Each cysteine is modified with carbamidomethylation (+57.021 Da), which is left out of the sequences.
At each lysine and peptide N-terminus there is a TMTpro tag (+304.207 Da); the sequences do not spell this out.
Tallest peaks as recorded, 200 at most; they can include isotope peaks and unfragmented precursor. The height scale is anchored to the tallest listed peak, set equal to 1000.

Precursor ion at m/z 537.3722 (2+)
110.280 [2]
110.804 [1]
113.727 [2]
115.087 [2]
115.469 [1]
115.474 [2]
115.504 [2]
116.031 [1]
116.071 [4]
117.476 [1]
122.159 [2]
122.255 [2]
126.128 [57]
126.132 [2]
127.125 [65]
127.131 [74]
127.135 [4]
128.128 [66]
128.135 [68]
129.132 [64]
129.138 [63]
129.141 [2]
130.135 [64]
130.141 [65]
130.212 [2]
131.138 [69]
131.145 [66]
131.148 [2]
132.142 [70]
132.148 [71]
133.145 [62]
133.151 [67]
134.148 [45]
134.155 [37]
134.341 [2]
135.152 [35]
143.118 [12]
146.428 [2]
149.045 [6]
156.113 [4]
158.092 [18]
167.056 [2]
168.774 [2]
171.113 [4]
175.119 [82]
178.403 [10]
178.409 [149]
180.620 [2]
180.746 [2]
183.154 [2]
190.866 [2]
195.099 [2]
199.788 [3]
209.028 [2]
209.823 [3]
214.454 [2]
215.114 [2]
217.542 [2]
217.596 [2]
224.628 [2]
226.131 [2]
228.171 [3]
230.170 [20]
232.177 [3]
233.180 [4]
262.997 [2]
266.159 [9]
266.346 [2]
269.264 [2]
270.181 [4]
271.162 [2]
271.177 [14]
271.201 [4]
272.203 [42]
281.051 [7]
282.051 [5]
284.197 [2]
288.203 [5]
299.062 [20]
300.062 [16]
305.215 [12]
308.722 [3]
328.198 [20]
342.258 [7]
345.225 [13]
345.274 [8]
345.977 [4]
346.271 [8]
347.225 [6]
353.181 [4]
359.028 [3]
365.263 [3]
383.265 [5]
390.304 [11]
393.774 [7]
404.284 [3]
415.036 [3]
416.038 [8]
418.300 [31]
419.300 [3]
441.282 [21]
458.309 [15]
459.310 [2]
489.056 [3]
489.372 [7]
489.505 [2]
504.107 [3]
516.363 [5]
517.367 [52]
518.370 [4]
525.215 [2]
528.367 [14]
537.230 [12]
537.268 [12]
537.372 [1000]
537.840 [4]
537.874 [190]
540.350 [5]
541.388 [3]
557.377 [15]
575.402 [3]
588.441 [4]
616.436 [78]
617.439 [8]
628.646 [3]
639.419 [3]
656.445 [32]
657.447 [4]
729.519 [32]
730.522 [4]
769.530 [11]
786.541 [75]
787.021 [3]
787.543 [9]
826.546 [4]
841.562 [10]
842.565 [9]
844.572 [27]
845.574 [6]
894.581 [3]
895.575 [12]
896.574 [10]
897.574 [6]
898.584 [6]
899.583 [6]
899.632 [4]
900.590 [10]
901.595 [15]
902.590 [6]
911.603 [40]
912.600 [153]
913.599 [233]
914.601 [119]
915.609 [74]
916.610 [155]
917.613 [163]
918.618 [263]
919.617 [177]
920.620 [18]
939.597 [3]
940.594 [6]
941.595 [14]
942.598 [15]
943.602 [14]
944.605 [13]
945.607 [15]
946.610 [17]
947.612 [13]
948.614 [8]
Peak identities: y1 +R at 175.119; y2 +I at 288.203; y3 +G at 345.225; y4 +L at 458.309; y5 +V at 557.377; y6 +V at 656.445; b1 +L at 418.300; b2 +V at 517.367; b3 +V at 616.436; b4 +L at 729.519; b5 +G at 786.541; b6 +I at 899.632; y1-NH3 at 158.092; y2-NH3 at 271.177; y3-NH3 at 328.198; y4-NH3 at 441.282; y5-NH3 at 540.350; y6-NH3 at 639.419; a1 at 390.304; a2 at 489.372; a3 at 588.441; precursor-H2O(2+) at 528.367; precursor(2+) at 537.372; int. VLG at 270.181; int. LGI at 284.197; int. VLGI at 383.265; cleaved tag at 305.215; reporter at 126.128; reporter at 126.132; reporter at 127.125; reporter at 127.131; reporter at 127.135; reporter at 128.128; reporter at 128.135; reporter at 129.132; reporter at 129.138; reporter at 129.141; reporter at 130.135; reporter at 130.141; reporter at 131.138; reporter at 131.145; reporter at 131.148; reporter at 132.142; reporter at 132.148; reporter at 133.145; reporter at 133.151; reporter at 134.148; reporter at 134.155; reporter at 135.152; b1+i at 419.300; y4+i at 459.310; b2+i at 518.370; precursor(2+)+i at 537.874; b3+i at 617.439; y6+i at 657.447; b4+i at 730.522; b5+i at 787.543
Assignment: LVVLGIR
ID confidence: 99%
Close rivals: none found
Calculated monoisotopic mass: 1072.7293 Da
Intensity explained: 57%
Source protein: Regulator of nonsense transcripts 1 (UPF1, Q92900)
Position in protein: 699-705

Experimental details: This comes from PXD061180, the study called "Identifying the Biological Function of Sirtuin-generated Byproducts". The sample comes from Homo sapiens. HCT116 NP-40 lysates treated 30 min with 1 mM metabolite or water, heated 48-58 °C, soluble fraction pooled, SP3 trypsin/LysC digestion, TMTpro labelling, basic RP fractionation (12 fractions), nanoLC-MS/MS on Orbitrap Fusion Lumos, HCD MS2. Conditions of this sample: strain: HCT116; material: cell lysate; extract: soluble fraction after 48-58 °C heat gradient; multiplexed treatments: water control, O-acetyl-ADP-ribose, ADP-ribose, nicotinamide, NAD, AMP (1 mM each). The digestion used trypsin. The spectra come from Orbitrap Fusion Lumos, and fragmentation was by HCD.